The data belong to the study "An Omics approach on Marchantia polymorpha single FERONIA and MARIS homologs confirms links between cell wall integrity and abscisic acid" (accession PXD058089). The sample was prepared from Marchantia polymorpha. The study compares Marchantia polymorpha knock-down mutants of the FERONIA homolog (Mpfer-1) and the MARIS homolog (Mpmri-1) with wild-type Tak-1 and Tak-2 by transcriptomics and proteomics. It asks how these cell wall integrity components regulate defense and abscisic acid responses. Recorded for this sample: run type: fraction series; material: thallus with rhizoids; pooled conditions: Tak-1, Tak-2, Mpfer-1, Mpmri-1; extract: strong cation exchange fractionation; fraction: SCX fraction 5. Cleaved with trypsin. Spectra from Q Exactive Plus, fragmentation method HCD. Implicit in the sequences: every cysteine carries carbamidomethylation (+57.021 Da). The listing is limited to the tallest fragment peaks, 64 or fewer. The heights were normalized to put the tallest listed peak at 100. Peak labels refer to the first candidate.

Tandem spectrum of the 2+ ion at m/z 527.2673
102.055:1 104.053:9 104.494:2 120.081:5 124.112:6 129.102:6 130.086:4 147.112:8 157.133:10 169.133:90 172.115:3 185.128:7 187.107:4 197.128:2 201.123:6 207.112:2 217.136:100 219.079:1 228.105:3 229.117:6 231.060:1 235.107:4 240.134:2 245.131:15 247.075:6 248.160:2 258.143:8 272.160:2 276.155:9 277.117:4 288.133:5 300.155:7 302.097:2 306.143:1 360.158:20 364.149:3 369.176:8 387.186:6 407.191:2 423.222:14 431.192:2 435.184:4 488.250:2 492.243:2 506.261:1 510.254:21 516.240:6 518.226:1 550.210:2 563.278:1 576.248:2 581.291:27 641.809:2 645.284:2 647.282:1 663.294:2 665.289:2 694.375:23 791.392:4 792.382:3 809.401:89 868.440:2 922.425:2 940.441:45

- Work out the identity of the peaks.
  217.136 [a2]; 809.401 [y7]; 940.441 [y8]; 581.291 [y5]; 694.375 [y6]; 510.254 [y4]; 360.158 [b3]; 245.131 [b2]; 423.222 [y3]; 157.133 [int(IA-CO)]; 276.155 [y2]; 104.053 [immonium M]; 147.112 [y1]; 258.143 [y2-H2O]; 300.155 [int(DIA)]; 185.128 [int(IA)]; 129.102 [y1-H2O]; 201.123 [int(DI-CO)]; 247.075 [int(MD)]; 229.117 [int(DI)]; 387.186 [int(DIAS)]; 288.133 [int(ASF-H2O)]; 120.081 [immonium F]; 130.086 [y1-NH3]; 235.107 [int(SF)]; 277.117 [int(FE)]; 435.184 [int(ASFE)]; 791.392 [y7-H2O]; 364.149 [int(SFE)]; 792.382 [y7-NH3]; 492.243 [y4-H2O]; 922.425 [y8-H2O]; 431.192 [int(MDIA)]; 207.112 [int(SF-CO)]; 272.160 [int(IAS)]; 219.079 [int(MD-CO)]; 306.143 [int(ASF)]; 563.278 [y5-H2O]; 102.055 [immonium E]

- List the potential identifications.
  - IMDIASFEK (secure, 99%)

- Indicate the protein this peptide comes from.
  Large ribosomal subunit protein eL22 (AXG93_1520s1030, A0A176VGD8), residues 35 to 43.